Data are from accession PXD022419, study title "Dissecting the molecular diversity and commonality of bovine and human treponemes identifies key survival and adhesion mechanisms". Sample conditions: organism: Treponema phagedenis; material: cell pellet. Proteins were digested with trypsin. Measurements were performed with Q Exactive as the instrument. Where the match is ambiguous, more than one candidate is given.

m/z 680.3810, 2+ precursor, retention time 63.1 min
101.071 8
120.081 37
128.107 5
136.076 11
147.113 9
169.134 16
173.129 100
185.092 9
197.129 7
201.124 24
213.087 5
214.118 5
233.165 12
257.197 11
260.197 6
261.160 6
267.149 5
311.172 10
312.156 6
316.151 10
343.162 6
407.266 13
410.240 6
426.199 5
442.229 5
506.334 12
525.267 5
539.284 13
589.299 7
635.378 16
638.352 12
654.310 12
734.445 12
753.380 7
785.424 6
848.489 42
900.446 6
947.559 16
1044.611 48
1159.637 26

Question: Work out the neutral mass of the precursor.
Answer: First m/z − 1.00728, then × 2: 1358.747 Da.

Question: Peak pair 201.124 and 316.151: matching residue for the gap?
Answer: Difference 115.027, in line with aspartate (D) (residue mass 115.027).

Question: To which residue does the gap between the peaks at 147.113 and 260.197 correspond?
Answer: The gap equals 113.084 and corresponds to leucine or isoleucine (L/I), which has a residue mass of 113.084.

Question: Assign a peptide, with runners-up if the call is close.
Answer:
#1 TVDPVNVEVFLK (prob. 99%)

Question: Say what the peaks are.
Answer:
- immonium F, 120.081
- y1, 147.113
- int(PV-CO), 169.134
- a2, 173.129
- int(DP-CO), 185.092
- int(PV), 197.129
- b2, 201.124
- int(DP), 213.087
- int(VN), 214.118
- int(FL-CO), 233.165
- y2, 260.197
- int(FL), 261.160
- int(PVN), 311.172
- int(VDP), 312.156
- b3, 316.151
- int(NVE), 343.162
- y3, 407.266
- int(PVNV), 410.240
- int(DPVN), 426.199
- int(VNVE), 442.229
- y4, 506.334
- int(PVNVE), 539.284
- y5, 635.378
- int(PVNVEV), 638.352
- y6, 734.445
- y7, 848.489
- y8, 947.559
- y9, 1044.611
- y10, 1159.637